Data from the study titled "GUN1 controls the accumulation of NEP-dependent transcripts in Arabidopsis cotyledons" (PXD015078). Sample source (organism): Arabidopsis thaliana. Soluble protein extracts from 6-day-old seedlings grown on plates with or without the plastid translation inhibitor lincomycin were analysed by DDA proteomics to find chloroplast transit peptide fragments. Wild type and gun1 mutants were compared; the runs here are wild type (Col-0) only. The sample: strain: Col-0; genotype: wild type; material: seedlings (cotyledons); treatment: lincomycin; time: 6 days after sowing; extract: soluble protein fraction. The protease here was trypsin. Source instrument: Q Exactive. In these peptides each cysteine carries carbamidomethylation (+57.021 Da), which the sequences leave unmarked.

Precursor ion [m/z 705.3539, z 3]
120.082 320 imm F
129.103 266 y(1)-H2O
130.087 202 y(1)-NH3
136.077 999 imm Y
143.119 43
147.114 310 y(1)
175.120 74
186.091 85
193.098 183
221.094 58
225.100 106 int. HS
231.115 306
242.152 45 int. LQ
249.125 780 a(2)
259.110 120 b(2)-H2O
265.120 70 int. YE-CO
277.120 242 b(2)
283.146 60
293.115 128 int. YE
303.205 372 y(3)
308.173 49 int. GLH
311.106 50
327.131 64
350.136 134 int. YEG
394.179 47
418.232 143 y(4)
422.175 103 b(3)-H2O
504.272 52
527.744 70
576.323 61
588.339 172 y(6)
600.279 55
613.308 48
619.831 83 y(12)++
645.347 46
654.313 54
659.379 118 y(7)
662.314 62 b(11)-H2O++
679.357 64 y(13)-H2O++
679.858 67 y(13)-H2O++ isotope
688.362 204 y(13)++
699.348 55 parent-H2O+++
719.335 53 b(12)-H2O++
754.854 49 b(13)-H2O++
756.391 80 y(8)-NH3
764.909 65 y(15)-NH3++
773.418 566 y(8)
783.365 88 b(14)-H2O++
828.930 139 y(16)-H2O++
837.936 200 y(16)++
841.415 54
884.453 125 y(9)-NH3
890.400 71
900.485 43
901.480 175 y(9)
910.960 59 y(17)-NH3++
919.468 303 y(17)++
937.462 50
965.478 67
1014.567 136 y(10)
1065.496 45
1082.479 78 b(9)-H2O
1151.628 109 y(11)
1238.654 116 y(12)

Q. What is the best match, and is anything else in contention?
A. EFYEGLHSHLQNAGIDGVK (99%)

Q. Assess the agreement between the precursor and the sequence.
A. The error is +8.0 ppm, given a calculated m/z of 705.3482.